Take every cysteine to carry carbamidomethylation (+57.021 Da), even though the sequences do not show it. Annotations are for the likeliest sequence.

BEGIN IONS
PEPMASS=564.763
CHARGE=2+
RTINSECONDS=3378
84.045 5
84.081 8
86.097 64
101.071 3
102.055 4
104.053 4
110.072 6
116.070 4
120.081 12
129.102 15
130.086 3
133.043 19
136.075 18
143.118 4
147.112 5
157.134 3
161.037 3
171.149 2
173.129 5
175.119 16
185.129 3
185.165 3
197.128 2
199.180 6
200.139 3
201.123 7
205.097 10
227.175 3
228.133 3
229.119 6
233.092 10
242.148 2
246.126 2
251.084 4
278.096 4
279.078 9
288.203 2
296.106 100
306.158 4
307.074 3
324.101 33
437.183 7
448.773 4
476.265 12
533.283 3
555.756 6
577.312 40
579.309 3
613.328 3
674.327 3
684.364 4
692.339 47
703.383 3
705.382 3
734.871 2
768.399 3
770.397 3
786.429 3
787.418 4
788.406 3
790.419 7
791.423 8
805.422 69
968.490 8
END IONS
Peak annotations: 175.119 [y1], 306.158 [y2], 476.265 [y4], 577.312 [y5], 692.339 [y6], 805.422 [y7], 968.490 [y8], 324.101 [b2], 437.183 [b3], 674.327 [y6-H2O], 787.418 [y7-H2O], 133.043 [a1], 296.106 [a2], 555.756 [precursor-H2O 2+], 201.123 [internal LD-CO], 229.119 [internal LD], 86.097 [imm L/I], 104.053 [imm M], 136.075 [imm Y]
Rank 1: CYLDTGLMR, 99%
Elemental formula: C47H77N13O15S2
Explained intensity: 70%
Protein: Large ribosomal subunit protein uL18 (A0A7M7GB40)
Measured neutral mass: 1127.511 Da
Residues whose order the peaks leave open: G6-L7

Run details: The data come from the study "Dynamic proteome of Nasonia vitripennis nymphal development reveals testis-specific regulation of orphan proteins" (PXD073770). This one is from Nasonia vitripennis. The proteins were cleaved with trypsin. MS instrument: Q Exactive HF.